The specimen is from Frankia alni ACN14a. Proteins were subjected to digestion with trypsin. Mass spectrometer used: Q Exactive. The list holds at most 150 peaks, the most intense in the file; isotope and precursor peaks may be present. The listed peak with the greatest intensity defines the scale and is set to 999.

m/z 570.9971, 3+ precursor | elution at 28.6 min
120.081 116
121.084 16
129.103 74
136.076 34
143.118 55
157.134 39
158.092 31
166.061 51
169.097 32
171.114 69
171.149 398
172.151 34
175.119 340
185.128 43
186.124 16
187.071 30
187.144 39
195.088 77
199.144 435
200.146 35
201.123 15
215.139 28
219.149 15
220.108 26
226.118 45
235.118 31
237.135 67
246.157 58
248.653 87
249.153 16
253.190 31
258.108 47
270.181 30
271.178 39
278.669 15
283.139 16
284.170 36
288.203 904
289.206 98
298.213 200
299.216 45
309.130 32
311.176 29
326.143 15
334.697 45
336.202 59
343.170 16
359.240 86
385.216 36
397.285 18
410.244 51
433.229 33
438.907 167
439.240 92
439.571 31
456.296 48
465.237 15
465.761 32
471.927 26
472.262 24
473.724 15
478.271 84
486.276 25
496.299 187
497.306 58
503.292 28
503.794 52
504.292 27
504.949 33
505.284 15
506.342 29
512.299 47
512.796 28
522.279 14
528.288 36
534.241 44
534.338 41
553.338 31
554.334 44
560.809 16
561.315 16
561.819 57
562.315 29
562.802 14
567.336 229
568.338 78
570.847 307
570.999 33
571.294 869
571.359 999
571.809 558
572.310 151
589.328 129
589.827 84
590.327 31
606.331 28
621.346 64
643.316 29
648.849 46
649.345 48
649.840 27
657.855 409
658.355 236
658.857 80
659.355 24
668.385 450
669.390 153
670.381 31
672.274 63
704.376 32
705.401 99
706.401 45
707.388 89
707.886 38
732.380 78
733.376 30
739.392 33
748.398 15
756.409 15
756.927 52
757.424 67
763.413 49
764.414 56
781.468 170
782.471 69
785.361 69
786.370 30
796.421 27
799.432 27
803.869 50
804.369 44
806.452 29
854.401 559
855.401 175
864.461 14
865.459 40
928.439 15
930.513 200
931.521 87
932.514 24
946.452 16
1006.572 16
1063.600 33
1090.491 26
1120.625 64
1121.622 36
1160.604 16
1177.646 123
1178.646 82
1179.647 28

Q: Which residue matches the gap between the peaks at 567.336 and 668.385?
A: Spacing 101.049 -> threonine (T), residue mass 101.048.

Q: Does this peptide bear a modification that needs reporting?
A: No, nothing to report.

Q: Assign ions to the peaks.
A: 668.385 -> y6, 199.144 -> b2, 657.855 -> y13++, 171.149 -> a2, 175.119 -> y1, 658.355 -> y13++ M+1, 567.336 -> y5, 930.513 -> b10, 298.213 -> b3, 496.299 -> y4, 781.468 -> y7, 669.390 -> y6 M+1, 589.328 -> y12++, 1177.646 -> y12, 705.401 -> b8, 707.388 -> y14++, 248.653 -> y4++, 931.521 -> b10 M+1, 359.240 -> y3, 589.827 -> y12++ M+1, 1178.646 -> y12 M+1, 658.857 -> y13++ M+2, 568.338 -> y5 M+1, 195.088 -> int HG, 782.471 -> y7 M+1, 237.135 -> int VH, 757.424 -> y15++ M+1, 1120.625 -> y11, 336.202 -> int VVH, 497.306 -> y4 M+1, 246.157 -> y2, 756.927 -> y15++, 503.794 -> y9++, 649.345 -> y13-NH3++, 648.849 -> y13-H2O++, 299.216 -> b3 M+1, 334.697 -> y6++, 706.401 -> b8 M+1, 226.118 -> int PQ, 185.128 -> int LA, 534.338 -> b5, 187.144 -> int IT-CO, 157.134 -> int LA-CO, 707.886 -> y14++ M+1, 284.170 -> y5++, 1121.622 -> y11 M+1, 200.146 -> b2 M+1, 172.151 -> a2 M+1, 1063.600 -> y10, 504.949 -> y15+++, 570.999 -> precursor+++, 309.130 -> int HGGG, 465.761 -> b10++, 590.327 -> y12++ M+2, 158.092 -> y1-NH3, 506.342 -> a5, 806.452 -> y16++, 215.139 -> int IT, 1179.647 -> y12 M+2, 504.292 -> y9++ M+1, 471.927 -> y14+++, 659.355 -> y13++ M+3, 472.262 -> y14+++ M+1, 397.285 -> b4, 249.153 -> y4++ M+1, 561.315 -> y11++ M+1, 1006.572 -> y9, 1160.604 -> y12-NH3, 560.809 -> y11++, 283.139 -> int GPQ, 505.284 -> y15+++ M+1

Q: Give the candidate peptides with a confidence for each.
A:
- VVVVHGGGPQITAHLAR (almost certain)